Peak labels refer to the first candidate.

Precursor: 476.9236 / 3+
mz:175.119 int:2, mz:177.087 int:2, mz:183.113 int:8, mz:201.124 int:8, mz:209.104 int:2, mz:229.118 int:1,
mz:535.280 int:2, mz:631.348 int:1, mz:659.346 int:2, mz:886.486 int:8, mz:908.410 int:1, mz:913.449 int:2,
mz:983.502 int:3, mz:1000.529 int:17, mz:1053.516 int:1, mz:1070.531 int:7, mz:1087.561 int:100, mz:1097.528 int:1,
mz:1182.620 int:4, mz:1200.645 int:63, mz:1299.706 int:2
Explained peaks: y1 +R at 175.119, y5 at 659.346, y7 +AR at 886.486, y8 +N at 1000.529, y9 +S at 1087.561, y10 +I at 1200.645, y11 +V at 1299.706, b2 +EV at 229.118, y8-17 at 983.502, y9-17 at 1070.531, y9-18^2+ at 535.280, a2 at 201.124
Call: EVISNARENIQR, probability 0.99
Mods: none | Chemical formula: C58H101N21O21 | Explained intensity: 91% | Bond coverage: 7 of 11 | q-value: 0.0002 | From protein: Serum amyloid A-2 protein (SAA2, P0DJI9) | Position in protein: 74-85 | Observed mass: 1427.749 Da

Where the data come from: The sample material stems from Homo sapiens. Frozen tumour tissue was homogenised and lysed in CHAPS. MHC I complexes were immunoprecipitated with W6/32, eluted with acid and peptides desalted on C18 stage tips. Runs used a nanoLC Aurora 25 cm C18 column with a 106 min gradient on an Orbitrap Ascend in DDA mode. Recorded for this sample: material: primary tumor tissue (colon); clinical group: colorectal adenocarcinoma; extract: HLA class I peptides (W6/32 immunoprecipitation). The peptides were measured without protease digestion. Spectra were acquired on Orbitrap Ascend.